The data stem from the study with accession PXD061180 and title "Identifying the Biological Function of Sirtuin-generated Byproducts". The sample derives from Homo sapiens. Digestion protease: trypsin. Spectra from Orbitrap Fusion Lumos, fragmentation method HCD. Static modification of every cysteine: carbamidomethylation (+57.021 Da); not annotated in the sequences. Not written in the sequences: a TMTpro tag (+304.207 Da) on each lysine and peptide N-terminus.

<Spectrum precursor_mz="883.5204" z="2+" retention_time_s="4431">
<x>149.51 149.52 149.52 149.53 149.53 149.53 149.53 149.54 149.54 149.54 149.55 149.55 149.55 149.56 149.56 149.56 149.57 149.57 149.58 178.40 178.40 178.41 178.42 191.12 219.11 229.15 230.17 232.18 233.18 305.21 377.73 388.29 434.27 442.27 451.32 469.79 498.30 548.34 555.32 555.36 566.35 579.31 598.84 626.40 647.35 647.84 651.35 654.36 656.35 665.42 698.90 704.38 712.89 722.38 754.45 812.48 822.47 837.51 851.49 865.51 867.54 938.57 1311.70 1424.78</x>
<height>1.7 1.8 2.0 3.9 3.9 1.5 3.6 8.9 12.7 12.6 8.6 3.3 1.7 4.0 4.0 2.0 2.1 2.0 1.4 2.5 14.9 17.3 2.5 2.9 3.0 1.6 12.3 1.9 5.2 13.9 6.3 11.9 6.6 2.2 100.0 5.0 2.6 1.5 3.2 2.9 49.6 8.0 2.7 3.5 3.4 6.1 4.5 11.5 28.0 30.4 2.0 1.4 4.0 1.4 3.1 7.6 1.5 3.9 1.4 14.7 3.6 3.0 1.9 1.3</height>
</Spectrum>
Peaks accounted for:
229.15	y(2)
305.21	tag ion
442.27	b(1)
498.30	b(7)^2
555.32	b(8)^2
555.36	b(2)
598.84	b(9)^2
626.40	b(3)
647.35	b(10)-H2O^2
647.84	b(10)-NH3^2
656.35	b(10)^2
704.38	b(11)-NH3^2
712.89	b(11)^2
754.45	b(4)
867.54	b(5)
938.57	b(6)
1311.70	b(10)
1424.78	b(11)
Candidate: HIAQLAGNSDLILP (strong, 90%)
Calculated monoisotopic mass: 1765.0059 Da
Precursor error: +11.5 ppm
Explained intensity: 18%
Protein: Gamma-enolase (ENO2, P09104)
Location: 133-146
Neutral mass: 1765.026 Da
Peptide ends: one end was not made by the enzyme